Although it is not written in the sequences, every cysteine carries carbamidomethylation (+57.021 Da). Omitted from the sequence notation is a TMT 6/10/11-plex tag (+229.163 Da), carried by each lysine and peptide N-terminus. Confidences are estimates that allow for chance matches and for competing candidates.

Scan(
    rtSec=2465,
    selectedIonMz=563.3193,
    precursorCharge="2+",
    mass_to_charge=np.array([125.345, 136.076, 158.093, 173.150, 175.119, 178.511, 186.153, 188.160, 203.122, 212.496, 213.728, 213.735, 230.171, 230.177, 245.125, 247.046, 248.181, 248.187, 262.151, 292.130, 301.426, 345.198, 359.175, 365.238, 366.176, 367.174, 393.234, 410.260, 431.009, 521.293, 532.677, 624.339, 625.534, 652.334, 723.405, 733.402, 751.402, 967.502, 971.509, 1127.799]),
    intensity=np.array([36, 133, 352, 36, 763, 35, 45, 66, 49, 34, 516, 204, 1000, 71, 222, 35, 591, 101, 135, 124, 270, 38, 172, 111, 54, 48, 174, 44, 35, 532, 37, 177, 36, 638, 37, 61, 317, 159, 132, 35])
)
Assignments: y1 +R at 175.119, y2 +S at 262.151, y6 at 733.402, b1 +Y at 393.234, b2 +Q at 521.293, b3 +M at 652.334, b4 +V at 751.402, y1-NH3 at 158.093, y2-NH3 at 245.125, a1 at 365.238, a3 at 624.339, a4 at 723.405, int. QMV at 359.175, Y immonium at 136.076, intact tag at 230.171
Ranked matches:
* YQMVISR [firm, 99%]
Modified residues: only the fixed ones
Chemical formula: C47[13C]4H85N12[15N]O13S
Calculated mass: 1124.6215 Da
Precursor error: +2.3 ppm
Intensity explained: 63%
Backbone bonds with an ion: 6 of 6
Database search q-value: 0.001
Protein match: EPM2A-interacting protein 1 (Epm2aip1, Q8VEH5)
Neutral mass: 1124.624 Da

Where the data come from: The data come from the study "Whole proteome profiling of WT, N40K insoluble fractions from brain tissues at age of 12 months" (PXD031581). The sample derives from Mus musculus. Conditions of this sample: run type: fraction series; material: hippocampus; time: 12 months of age; extract: RIPA-insoluble fraction (8 M urea, 2% SDS); tmt mix: wild type and N40K transgenic; fraction: 15. Proteolysis was carried out with trypsin. The spectra come from Q Exactive HF, and fragmentation was by HCD.